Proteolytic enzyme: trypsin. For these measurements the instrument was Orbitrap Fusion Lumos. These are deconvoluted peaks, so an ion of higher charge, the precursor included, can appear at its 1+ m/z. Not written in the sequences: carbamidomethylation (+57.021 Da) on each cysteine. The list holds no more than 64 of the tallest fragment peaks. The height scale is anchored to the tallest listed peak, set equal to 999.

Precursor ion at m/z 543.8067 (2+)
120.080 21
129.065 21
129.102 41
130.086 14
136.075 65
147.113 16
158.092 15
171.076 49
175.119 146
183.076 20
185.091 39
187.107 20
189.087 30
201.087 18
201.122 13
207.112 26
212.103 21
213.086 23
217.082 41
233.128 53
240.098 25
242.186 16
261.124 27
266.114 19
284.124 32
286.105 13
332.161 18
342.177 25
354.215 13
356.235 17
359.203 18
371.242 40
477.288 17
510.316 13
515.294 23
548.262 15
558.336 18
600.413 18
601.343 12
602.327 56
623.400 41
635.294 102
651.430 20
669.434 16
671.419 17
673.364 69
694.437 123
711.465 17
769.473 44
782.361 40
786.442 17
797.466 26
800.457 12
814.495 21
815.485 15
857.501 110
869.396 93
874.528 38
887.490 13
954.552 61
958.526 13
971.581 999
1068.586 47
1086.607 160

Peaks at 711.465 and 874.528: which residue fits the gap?
The gap equals 163.063 and corresponds to tyrosine (Y), which has a residue mass of 163.063.

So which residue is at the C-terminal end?
Arginine (R).

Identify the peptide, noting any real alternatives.
DPYALRPVR
Conf.: confident

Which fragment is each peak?
Imm-Y 136.075
y1-NH3 158.092
y1 175.119
a2 185.091
b2 213.086
int. PY-CO 233.128
int. PY 261.124
int. PYA 332.161
y3-NH3 354.215
y6^2+ 356.235
y3 371.242
y4-NH3 510.316
int. PYALR 601.343
y5-NH3 623.400
y6-NH3 694.437
y6 711.465
y7-NH3 857.501
y7 874.528
y8-NH3 954.552
y8 971.581
prec 1086.607

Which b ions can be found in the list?
b2.

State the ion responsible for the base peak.
Identity of m/z 971.581: y8 - the last 8 residues (PYALRPVR), charge 1+.

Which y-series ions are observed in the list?
y1, y3, y6, y7 and y8.